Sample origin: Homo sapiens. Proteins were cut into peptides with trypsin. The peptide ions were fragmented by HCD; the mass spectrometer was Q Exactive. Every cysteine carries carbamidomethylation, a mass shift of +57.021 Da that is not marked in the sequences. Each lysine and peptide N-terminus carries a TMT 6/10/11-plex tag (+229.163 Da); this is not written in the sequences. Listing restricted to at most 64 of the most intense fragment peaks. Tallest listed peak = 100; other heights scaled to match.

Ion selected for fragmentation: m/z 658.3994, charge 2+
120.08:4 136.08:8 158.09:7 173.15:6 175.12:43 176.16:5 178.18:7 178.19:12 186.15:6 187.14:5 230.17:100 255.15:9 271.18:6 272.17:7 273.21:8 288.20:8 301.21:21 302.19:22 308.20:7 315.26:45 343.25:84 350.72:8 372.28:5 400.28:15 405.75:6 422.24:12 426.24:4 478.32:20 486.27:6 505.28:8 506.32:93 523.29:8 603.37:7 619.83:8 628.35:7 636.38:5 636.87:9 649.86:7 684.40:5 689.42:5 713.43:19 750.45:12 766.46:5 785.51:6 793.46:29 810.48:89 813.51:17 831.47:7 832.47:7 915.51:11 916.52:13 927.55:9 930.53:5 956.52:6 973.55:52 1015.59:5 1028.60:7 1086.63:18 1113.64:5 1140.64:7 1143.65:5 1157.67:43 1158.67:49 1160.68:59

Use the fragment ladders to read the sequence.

The neutral mass calculated from the precursor m/z 658.3994 and charge 2+ is 1314.784 Da.

Stepping through the y ions from the C-terminus, beginning from water plus a proton (19.018):
y1 175.12: +156.10 = R
y2 288.20: +113.08 = L/I
y 713.43: +425.23 = an unresolved gap
y 810.48: +97.05 = P
y 973.55: +163.07 = Y
Subtract the last y ion from the whole peptide (MH+): 342.24 = L/I with the terminal +229.16

b ions in order from the N-terminus, measured from a proton (1.007):
b1 343.25: +342.24 = L/I with the terminal +229.16
b2 506.32: +163.07 = Y
b3 603.37: +97.05 = P
b5 813.51: +210.14 = a gap (could be L/I + P, in either order)
b6 927.55: +114.04 = N
b7 1028.60: +101.05 = T
MH+ - H2O - last b ion: 269.18 = a gap (could be L/I + R, in either order)

These singly charged ions give only part of the sequence: LYP(210.14 Da)NTLR. Leu and Ile weigh the same, so both are written L.

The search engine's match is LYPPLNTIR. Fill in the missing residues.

210.14: PL, 210.137 by calculation
Calculated mass 1314.786 Da; observed 1314.784 Da.

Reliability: very strong, 99%
Labelled peaks:
- 175.12: y(1) +R
- 288.20: y(2) +I
- 713.43: y(6)
- 810.48: y(7) +P
- 405.75: y(7) 2+
- 973.55: y(8) +Y
- 343.25: b(1) +L
- 506.32: b(2) +Y
- 603.37: b(3) +P
- 813.51: b(5) +PL
- 927.55: b(6) +N
- 1028.60: b(7) +T
- 158.09: y(1)-NH3
- 271.18: y(2)-NH3
- 486.27: y(4)-NH3
- 793.46: y(7)-NH3
- 956.52: y(8)-NH3
- 315.26: a(1)
- 478.32: a(2)
- 785.51: a(5)
- 308.20: internal PPL
- 422.24: internal PPLN
- 426.24: internal PLNT
- 523.29: internal PPLNT
- 136.08: immonium Y
- 230.17: cleaved tag